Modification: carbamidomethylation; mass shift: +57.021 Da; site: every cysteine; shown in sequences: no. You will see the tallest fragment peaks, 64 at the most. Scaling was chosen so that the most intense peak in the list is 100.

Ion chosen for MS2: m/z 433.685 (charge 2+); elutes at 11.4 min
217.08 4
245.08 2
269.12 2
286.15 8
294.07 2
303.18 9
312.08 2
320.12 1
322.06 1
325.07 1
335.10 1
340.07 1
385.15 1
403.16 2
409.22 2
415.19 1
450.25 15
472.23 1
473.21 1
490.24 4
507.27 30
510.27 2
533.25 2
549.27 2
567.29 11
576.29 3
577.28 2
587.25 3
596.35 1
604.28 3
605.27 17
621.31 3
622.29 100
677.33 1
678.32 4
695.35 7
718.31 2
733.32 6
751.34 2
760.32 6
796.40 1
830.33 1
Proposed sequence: DEN[Deamidated]GFQR
Confidence in the match: 0.99
Modifications: deamidation on N3 | Chemical formula: C35H51N11O15 | Backbone bonds with an ion: 5 of 6 | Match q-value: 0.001 | Organism: Caulobacter vibrioides | Neutral mass: 865.355 Da
Ion assignments:
217.08 4 a2
245.08 2 b2
269.12 2 n/a
286.15 8 y2-17
294.07 2 n/a
303.18 9 y2
312.08 2 n/a
320.12 1 internal-N[Deamidated]GF
322.06 1 n/a
325.07 1 n/a
335.10 1 n/a
340.07 1 n/a
385.15 1 n/a
403.16 2 n/a
409.22 2 n/a
415.19 1 n/a
450.25 15 y3
472.23 1 n/a
473.21 1 n/a
490.24 4 y4-17
507.27 30 y4
510.27 2 n/a
533.25 2 n/a
549.27 2 n/a
567.29 11 n/a
576.29 3 n/a
577.28 2 n/a
587.25 3 n/a
596.35 1 n/a
604.28 3 n/a
605.27 17 y5-17
621.31 3 n/a
622.29 100 y5
677.33 1 n/a
678.32 4 n/a
695.35 7 n/a
718.31 2 n/a
733.32 6 y6-18
751.34 2 y6
760.32 6 n/a
796.40 1 n/a
830.33 1 n/a

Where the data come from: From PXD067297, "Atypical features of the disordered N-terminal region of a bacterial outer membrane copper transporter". Source species: Caulobacter vibrioides NA1000. Conditions of this sample: strain: NA1000; medium: PYE. Peptides were generated by digestion with trypsin. Measured on timsTOF Pro.